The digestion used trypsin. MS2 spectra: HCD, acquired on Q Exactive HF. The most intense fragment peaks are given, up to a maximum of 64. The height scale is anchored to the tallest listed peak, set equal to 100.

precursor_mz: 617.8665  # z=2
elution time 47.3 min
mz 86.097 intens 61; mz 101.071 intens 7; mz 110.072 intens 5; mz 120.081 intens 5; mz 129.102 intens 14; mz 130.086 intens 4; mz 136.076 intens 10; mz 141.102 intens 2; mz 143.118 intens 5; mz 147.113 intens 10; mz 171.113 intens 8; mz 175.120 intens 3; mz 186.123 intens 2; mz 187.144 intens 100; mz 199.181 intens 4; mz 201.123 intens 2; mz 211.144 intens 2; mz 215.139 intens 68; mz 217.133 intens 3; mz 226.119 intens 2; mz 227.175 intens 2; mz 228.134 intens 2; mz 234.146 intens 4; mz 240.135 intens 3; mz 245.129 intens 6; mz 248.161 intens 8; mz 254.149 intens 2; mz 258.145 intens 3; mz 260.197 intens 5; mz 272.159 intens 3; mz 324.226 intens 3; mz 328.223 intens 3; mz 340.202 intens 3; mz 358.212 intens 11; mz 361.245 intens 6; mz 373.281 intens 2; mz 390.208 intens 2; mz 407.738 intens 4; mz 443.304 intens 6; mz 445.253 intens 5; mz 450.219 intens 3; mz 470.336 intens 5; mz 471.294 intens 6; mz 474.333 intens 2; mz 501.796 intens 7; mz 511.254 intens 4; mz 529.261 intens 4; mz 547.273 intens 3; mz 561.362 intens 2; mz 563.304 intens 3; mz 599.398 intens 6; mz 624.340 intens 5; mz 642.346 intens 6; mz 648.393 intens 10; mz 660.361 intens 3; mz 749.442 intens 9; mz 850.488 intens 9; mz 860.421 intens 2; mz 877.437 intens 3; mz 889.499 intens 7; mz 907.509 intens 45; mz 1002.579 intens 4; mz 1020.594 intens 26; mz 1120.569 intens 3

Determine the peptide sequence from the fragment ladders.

At charge 2+, a precursor m/z of 617.8665 gives a neutral mass of 1233.718 Da.

Starting from water plus a proton (19.018), the y series reads from the C-terminus:
y1 147.113: +128.095 = K
y2 248.161: +101.048 = T
y3 361.245: +113.084 = L/I
y4 474.333: +113.088 = L/I
y5 561.362: +87.029 = S
y6 648.393: +87.031 = S
y7 749.442: +101.049 = T
y8 850.488: +101.046 = T
y9 907.509: +57.021 = G
y10 1020.594: +113.085 = L/I
Difference between MH+ and the last y ion: 214.13 = a mass that would fit L/I + T

Series: b; read from: N-terminus; start: a proton (1.007):
b2 215.139: +214.132 = a mass that would fit L/I + T
b3 328.223: +113.084 = L/I

So far the sequence reads (214.132 Da)LGTTSSLLTK, with masses in place of the unread parts. L stands for leucine or isoleucine, which have the same mass.

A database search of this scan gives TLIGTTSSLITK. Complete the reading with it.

Gap 214.132 -> TL (214.132)
Whole peptide: calculated 1233.718 Da, measured 1233.718.

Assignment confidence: 99%
Fragment ions:
  187.144 a2
  215.139 b2
  86.097 Imm-L/I
  907.509 y9
  1020.594 y10
  129.102 y1-H2O
  648.393 y6
  147.113 y1
  850.488 y8
  749.442 y7
  248.161 y2
  171.113 int IG
  501.796 y10-H2O++
  889.499 y9-H2O
  361.245 y3
  143.118 int IG-CO
  445.253 y9-H2O++
  1002.579 y10-H2O
  199.181 int LI-CO
  130.086 y1-NH3
  328.223 b3
  272.159 int IGT
  474.333 y4
  227.175 int LI
  201.123 int SL
  254.149 int IGT-H2O
  561.362 y5